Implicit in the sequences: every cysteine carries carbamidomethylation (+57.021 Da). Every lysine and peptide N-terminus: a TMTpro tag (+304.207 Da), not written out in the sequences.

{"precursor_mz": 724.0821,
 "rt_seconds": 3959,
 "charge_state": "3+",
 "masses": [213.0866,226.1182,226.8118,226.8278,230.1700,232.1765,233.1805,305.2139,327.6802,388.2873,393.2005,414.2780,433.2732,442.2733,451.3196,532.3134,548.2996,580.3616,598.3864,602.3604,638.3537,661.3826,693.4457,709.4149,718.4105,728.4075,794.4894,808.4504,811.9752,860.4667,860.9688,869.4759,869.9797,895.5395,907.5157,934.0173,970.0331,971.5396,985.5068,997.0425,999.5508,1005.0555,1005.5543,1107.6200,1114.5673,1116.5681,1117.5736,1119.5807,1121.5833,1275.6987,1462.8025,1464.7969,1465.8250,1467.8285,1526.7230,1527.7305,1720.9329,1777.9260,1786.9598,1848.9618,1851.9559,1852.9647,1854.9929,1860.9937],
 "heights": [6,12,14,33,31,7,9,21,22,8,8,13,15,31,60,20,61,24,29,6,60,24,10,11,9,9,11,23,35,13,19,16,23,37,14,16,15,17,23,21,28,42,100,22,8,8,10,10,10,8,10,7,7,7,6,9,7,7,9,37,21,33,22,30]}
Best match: QDIFVRPDTTLEK, 0.99
Mods: only the fixed ones
Chemical formula: C85[13C]14H162N20[15N]4O29
Share of listed intensity explained: 38%
Protein: Acetyl-CoA acyltransferase (Bd2070, Q6MLE2)
Position in protein: 229-241
Measured neutral mass: 2169.224 Da
Order not shown by the fragments: P7-D8
Fragment ions:
305.2139: whole tag
433.2732: b1
451.3196: y1
532.3134: b6^2
548.2996: b2
580.3616: y2
638.3537: b8^2
661.3826: b3
693.4457: y3
718.4105: p-NH3^3
794.4894: y4
808.4504: b4
811.9752: y11^2
860.4667: b12^2
860.9688: y12-NH3^2
895.5395: y5
907.5157: b5
1107.6200: y7
1275.6987: b8
1720.9329: y12-NH3

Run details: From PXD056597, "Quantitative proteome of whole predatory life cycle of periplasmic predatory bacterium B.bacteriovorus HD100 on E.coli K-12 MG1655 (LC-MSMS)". organism=Bdellovibrio bacteriovorus HD100. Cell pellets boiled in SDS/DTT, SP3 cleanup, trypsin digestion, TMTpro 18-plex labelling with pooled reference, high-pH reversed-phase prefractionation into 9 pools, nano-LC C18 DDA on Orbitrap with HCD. Conditions of this sample: strain: HD100 and K-12 MG1655; material: cell pellet; genotype: wild type; medium: Ca/HEPES buffer. Digested with trypsin. Data acquired on Orbitrap Fusion Lumos.